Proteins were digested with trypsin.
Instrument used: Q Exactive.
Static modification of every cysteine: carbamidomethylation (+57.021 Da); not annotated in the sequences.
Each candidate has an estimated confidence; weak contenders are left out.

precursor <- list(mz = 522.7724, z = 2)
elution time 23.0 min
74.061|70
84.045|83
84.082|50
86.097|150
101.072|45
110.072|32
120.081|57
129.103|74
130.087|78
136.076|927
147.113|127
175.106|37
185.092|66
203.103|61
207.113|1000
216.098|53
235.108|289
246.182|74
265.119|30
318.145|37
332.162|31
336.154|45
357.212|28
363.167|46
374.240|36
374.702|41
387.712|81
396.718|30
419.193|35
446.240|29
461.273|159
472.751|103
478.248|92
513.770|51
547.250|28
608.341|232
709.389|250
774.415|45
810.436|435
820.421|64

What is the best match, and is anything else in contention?
AYTTFSQVK
How sure: 99%

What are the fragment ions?
147.11 y(1), 246.18 y(2), 374.24 y(3), 461.27 y(4), 608.34 y(5), 709.39 y(6), 810.44 y(7), 235.11 b(2), 336.15 b(3), 129.10 y(1)-H2O, 130.09 y(1)-NH3, 357.21 y(3)-NH3, 396.72 y(7)-H2O(2+), 478.25 y(8)-H2O(2+), 318.15 b(3)-H2O, 419.19 b(4)-H2O, 207.11 a(2), 513.77 p-H2O(2+), 175.11 internal TT-CO, 185.09 internal TT-H2O, 203.10 internal TT, 216.10 internal SQ, 265.12 internal YT, 363.17 internal FSQ, 74.06 immonium T, 84.05 immonium Q-NH3, 84.08 immonium K-NH3, 101.07 immonium Q, 120.08 immonium F, 136.08 immonium Y

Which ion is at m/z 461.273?
Ion: y(4). m/z: 461.273. Corresponds to the last 4 residues (SQVK), charge 1+.